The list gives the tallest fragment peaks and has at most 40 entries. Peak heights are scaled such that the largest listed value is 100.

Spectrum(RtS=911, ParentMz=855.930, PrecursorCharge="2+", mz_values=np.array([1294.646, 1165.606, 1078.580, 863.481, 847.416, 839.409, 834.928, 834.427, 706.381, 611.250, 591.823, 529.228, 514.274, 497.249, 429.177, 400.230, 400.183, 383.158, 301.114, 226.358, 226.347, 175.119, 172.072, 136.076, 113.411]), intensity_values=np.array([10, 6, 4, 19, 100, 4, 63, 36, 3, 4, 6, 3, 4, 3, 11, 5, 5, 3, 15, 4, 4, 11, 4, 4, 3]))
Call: (carb)-GAEVESSQPLRNPQR
Estimated confidence: probable
PTMs: carbamylation on the N-terminus | Molecular formula: C69H115N25O26 | Theoretical neutral mass: 1709.8445 Da | Backbone bonds with an ion: 7 of 14 | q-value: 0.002 | Protein: Cation-independent mannose-6-phosphate receptor (Igf2r, Q07113) | Position in protein: 2418-2432 | Species: Mus musculus | Precursor neutral mass: 1709.845 Da | Order not shown by the fragments: G1-A2, S6-R11, P13-Q14
Fragment matches:
  172.072 b(2)
  175.119 y(1)
  301.114 b(3)
  400.183 b(4)
  400.230 y(3)
  497.249 y(4)-NH3
  514.274 y(4)
  529.228 b(5)
  591.823 y(10)++
  847.416 precursor-NH3++
  863.481 y(7)-NH3
  1078.580 y(9)-NH3
  1165.606 y(10)-NH3
  1294.646 y(11)-NH3

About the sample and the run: The sample under study is from Mus musculus. Sample details: strain: NIH3T3; material: cell lysate; extract: biotinylated 20(S)-hydroxycholesterol probe pulldown. The protease used was trypsin. MS2 fragmentation method: HCD.